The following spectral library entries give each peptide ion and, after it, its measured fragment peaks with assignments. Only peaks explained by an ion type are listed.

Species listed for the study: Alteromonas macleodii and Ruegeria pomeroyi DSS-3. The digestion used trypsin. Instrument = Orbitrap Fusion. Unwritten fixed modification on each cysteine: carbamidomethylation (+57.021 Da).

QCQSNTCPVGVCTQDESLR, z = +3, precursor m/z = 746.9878
169.133	62	internal PV-28
175.119	31	y1
197.128	16	internal PV
254.149	24	internal PVG
262.085	7	internal TC
272.069	12	b2-17
289.096	14	b2
353.217	8	internal PVGV
375.234	20	y3
400.128	13	b3-17
417.154	8	b3
504.277	30	y4
504.722	7	y8^2
619.306	22	y5
680.831	12	y12^2
681.330	12	y12^2 isotope
701.269	14	b6-18
702.253	17	b6-17
719.279	11	b6
730.334	8	y6-17
848.409	40	y7
861.297	15	b7-18
862.285	19	b7-17
879.306	22	b7
1008.440	76	y8
1107.504	13	y9
1164.530	100	y10
1263.596	10	y11
1360.652	33	y12
Probability correct: 0.99